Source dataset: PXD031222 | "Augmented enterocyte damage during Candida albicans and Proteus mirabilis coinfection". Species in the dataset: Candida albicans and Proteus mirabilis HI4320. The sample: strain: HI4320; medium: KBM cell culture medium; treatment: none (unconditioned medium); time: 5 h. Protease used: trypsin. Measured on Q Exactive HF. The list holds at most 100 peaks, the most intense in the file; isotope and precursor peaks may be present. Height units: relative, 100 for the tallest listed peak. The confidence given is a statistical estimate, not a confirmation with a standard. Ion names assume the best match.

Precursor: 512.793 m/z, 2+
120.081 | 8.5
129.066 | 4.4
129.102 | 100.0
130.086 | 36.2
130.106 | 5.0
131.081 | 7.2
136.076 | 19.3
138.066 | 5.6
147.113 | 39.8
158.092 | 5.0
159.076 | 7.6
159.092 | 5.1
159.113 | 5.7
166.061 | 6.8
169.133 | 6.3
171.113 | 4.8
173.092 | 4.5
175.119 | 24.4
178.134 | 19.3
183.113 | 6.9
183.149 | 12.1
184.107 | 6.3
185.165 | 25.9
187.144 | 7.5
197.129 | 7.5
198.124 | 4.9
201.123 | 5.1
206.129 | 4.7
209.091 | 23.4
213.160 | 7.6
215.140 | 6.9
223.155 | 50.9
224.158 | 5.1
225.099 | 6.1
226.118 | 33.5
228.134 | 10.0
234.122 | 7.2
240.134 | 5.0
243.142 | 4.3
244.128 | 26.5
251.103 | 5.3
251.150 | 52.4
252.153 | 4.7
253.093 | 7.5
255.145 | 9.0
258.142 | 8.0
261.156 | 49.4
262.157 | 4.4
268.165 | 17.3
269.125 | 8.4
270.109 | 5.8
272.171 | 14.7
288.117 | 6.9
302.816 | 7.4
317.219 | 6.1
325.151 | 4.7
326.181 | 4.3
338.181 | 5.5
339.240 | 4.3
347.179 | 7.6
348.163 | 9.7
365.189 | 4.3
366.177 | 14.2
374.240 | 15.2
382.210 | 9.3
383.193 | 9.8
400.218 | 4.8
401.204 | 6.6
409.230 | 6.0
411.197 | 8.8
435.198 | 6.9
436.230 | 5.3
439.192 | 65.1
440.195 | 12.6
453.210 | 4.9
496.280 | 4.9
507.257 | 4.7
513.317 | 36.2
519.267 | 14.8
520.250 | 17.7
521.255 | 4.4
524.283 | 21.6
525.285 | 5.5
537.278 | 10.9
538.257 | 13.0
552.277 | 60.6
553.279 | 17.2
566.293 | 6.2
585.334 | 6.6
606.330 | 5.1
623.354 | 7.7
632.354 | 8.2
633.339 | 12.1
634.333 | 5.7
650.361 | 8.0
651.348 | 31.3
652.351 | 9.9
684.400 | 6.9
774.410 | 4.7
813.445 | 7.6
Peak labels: 147.113: y1 | 261.156: y2 | 374.240: y3 | 251.150: b2 | 366.177: b3 | 538.257: b5 | 651.348: b6 | 129.102: y1-H2O | 130.086: y1-NH3 | 244.128: y2-NH3 | 348.163: b3-H2O | 520.250: b5-H2O | 633.339: b6-H2O | 223.155: a2 | 338.181: a3 | 623.354: a6 | 270.109: N(+0.98)AT-H2O internal | 288.117: N(+0.98)AT internal | 401.204: LN(+0.98)AT internal | 130.106: y1-H2O M+1 | 224.158: a2 M+1 | 252.153: b2 M+1 | 262.157: y2 M+1 | 521.255: b5-H2O M+1 | 652.351: b6 M+1
Suggested sequence: HLN(+0.98)ATIINK - probable
Elemental formula: C45H77N13O14 | Theoretical neutral mass: 1023.5713 Da | Backbone bonds with an ion: 6 of 8 | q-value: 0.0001 | Organism: Proteus mirabilis